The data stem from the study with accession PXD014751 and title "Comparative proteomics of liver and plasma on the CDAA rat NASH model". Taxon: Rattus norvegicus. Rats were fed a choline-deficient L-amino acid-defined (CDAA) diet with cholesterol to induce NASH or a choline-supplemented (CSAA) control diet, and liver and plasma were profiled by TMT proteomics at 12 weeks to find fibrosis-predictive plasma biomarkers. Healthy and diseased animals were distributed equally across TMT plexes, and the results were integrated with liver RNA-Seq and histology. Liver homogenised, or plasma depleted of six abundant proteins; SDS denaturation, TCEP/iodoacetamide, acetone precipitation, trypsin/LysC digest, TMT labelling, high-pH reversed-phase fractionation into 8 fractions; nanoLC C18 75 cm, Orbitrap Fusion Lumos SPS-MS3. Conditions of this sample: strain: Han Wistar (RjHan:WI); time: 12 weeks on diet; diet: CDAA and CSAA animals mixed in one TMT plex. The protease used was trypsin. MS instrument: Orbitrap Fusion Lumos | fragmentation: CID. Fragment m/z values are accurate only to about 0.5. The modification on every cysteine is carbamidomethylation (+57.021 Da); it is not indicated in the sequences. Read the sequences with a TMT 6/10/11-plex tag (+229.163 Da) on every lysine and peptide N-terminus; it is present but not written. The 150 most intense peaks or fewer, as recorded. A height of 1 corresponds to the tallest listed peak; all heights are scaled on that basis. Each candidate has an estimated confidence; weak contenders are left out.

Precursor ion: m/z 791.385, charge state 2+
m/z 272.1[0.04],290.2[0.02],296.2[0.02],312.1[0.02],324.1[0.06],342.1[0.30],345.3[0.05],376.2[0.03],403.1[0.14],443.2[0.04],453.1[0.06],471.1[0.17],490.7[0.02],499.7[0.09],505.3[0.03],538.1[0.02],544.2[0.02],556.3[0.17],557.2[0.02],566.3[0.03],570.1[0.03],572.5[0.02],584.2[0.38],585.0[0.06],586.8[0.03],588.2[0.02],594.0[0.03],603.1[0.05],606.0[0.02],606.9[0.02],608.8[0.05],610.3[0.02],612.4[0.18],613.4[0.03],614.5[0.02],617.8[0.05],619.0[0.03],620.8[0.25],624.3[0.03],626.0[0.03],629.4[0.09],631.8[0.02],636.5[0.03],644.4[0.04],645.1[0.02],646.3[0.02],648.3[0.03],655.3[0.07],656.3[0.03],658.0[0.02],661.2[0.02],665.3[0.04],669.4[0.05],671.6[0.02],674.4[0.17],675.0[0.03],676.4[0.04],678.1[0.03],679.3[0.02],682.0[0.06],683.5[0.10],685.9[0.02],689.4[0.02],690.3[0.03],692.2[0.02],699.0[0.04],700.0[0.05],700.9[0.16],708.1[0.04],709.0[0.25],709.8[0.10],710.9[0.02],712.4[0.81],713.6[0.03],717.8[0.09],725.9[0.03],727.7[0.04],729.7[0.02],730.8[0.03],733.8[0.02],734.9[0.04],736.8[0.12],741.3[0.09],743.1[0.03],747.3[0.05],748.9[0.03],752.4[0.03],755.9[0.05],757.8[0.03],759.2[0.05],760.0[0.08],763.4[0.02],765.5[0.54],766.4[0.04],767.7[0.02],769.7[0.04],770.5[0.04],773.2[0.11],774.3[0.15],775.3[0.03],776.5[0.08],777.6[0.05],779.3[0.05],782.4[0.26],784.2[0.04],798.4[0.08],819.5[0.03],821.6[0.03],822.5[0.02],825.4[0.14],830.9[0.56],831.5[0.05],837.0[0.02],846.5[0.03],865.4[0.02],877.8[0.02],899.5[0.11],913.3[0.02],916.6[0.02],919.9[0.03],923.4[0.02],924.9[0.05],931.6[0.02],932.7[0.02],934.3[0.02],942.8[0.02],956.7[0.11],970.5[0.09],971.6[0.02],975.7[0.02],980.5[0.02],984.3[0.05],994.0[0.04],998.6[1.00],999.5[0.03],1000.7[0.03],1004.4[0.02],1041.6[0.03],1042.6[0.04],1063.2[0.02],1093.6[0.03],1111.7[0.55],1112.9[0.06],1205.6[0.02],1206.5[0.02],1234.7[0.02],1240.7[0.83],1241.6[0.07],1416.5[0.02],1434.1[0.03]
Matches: {"DGPLGETVLECY": 0.99}
Mods: only the fixed ones; Formula: C66[13C]4H109N14[15N]O24S; Share of listed intensity explained: 38%; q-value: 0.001; Precursor neutral mass: 1580.755 Da; Peptide ends: one end was not made by the enzyme; Residues the ladder does not order: G2-L4, C11-Y12
Assigned peaks:
y(2)-H2O 324.1
y(2) 342.1
b(1) 345.3
y(3)-H2O 453.1
y(3) 471.1
y(4)-H2O 566.3
y(4) 584.2
y(4) M+1 585.0
b(4) 612.4
b(4) M+1 613.4
y(5)-H2O 665.3
b(5) 669.4
y(5) 683.5
parent-H2O 2+ 782.4
b(6) 798.4
b(7) 899.5
y(7) 913.3
y(8) 970.5
y(8) M+1 971.6
b(8)-H2O 980.5
b(8) 998.6
b(8) M+1 999.5
b(9)-H2O 1093.6
b(9) 1111.7
b(10) 1240.7
b(10) M+1 1241.6